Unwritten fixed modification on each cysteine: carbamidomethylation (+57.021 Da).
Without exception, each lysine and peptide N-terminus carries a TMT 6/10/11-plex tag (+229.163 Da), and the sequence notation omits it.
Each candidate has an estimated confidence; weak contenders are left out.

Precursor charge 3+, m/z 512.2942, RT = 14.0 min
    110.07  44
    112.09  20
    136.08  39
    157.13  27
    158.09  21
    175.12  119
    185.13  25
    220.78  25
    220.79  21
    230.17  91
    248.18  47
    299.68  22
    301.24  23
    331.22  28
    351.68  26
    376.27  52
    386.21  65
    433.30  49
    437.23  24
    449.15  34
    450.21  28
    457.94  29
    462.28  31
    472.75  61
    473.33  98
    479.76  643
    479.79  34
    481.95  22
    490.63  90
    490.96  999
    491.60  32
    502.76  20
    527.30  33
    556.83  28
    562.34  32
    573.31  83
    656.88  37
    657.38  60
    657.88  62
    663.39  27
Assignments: 376.27 [y1], 433.30 [y2], 562.34 [y3], 663.39 [y4], 331.22 [a1], 490.96 [precursor-CH4SO+++], 112.09 [imm(R-NH3)], 230.17 [intact tag]
Putative peptide: EM[Oxidation]RPLTEGK
Match confidence: 90%
Matched intensity: 40% | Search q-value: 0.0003 | Source protein: UDP-N-acetylmuramoyl-L-alanyl-D-glutamate--2,6-diaminopimelate ligase (murE, A0ABX6NE43) | Location: 372-380 | Organism: Oceanidesulfovibrio marinus | Measured neutral mass: 1533.861 Da | Residues whose order the peaks leave open: E1-L5

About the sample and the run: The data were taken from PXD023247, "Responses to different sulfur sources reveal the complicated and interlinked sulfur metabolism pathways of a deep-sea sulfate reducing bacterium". The biological source of the sample is Oceanidesulfovibrio marinus. Experimental condition: run type: fraction series; strain: CS1; material: cells. Proteolysis: trypsin. How were the spectra acquired? On Q Exactive Plus, using HCD.